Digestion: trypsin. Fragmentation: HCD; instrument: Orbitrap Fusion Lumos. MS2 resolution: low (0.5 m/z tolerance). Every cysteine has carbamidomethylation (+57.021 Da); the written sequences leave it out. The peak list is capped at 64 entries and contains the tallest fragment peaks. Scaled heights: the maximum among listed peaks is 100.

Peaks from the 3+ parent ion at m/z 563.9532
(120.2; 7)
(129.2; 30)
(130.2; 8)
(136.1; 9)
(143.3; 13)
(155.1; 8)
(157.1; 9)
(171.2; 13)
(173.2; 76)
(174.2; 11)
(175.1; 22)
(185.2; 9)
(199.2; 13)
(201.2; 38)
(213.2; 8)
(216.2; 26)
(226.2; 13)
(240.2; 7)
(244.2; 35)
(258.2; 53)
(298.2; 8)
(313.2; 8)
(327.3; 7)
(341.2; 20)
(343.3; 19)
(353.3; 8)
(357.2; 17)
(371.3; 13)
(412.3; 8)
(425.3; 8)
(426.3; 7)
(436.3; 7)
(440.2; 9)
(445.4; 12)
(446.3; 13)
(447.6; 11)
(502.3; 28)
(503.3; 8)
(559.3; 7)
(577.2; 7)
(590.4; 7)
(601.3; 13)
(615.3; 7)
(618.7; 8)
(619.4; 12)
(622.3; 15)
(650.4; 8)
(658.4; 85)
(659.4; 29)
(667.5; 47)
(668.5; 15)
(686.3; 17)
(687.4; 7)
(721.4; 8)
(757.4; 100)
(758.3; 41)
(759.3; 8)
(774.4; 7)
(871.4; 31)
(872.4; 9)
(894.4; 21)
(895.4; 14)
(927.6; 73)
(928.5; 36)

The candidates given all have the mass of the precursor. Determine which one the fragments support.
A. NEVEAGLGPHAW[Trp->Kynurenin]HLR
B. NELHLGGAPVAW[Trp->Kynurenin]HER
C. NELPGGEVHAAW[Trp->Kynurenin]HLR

It is C, NELPGGEVHAAW[Trp->Kynurenin]HLR. Matching the b and y ions to the spectrum gives 10 for A, 7 for B and 15 for C.

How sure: 90%
Peak labels: y6+ 757.4, y12-H2O++ 658.4, y12++ 667.5, b2+ 244.2, a2+ 216.2, y1+ 175.1, y7+ 894.4, b3+ 357.2, y5+ 686.3, y7+ isotope 895.4, b2-H2O+ 226.2, y12+++ 445.4, y7++ 447.6, y1-H2O+ 157.1, y3+ 425.3, y3++ 213.2, y10++ 590.4, y4+ 615.3, y5+ isotope 687.4, b4-H2O+ 436.3